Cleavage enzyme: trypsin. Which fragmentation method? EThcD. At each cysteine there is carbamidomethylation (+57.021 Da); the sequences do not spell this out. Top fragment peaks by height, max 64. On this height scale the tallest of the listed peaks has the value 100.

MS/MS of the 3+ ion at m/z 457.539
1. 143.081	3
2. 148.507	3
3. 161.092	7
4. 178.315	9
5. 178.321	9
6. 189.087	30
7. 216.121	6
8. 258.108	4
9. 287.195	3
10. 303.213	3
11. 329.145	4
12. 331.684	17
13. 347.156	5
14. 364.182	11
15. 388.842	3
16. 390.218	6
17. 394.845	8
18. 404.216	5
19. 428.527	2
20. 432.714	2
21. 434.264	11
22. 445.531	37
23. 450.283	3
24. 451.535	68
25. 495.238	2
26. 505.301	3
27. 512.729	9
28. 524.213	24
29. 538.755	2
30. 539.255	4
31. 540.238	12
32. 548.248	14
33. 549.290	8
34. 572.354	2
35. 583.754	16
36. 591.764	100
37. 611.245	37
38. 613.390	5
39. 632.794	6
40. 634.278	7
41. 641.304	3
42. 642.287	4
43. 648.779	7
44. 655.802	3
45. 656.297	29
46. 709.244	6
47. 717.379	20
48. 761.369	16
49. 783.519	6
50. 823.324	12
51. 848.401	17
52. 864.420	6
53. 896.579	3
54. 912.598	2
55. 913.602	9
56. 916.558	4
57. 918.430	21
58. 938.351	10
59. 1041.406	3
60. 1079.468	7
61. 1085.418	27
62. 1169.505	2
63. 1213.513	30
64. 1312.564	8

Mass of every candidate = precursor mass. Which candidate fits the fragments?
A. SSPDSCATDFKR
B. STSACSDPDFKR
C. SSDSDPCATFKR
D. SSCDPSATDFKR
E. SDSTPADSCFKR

It is B, STSACSDPDFKR.

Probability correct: 99%
Ion assignments: {"591.76": "y10²⁺", "451.54": "prec-H2O³⁺", "611.25": "c6", "189.09": "b2", "1213.51": "c11", "1085.42": "c10", "524.21": "c5", "848.40": "z7", "331.68": "y5²⁺", "583.75": "z10²⁺", "761.37": "z6", "548.25": "y9²⁺", "823.32": "c8", "540.24": "z9²⁺", "364.18": "c4", "434.26": "z3", "938.35": "c9", "512.73": "y8²⁺", "549.29": "z4", "394.85": "y10³⁺", "1079.47": "z9", "634.28": "z11²⁺", "161.09": "a2", "709.24": "b7", "864.42": "y7", "347.16": "b4", "258.11": "b3-H2O", "329.15": "b4-H2O", "642.29": "y11²⁺", "287.20": "z2", "450.28": "y3", "303.21": "y2", "432.71": "y7²⁺", "428.53": "y11³⁺"}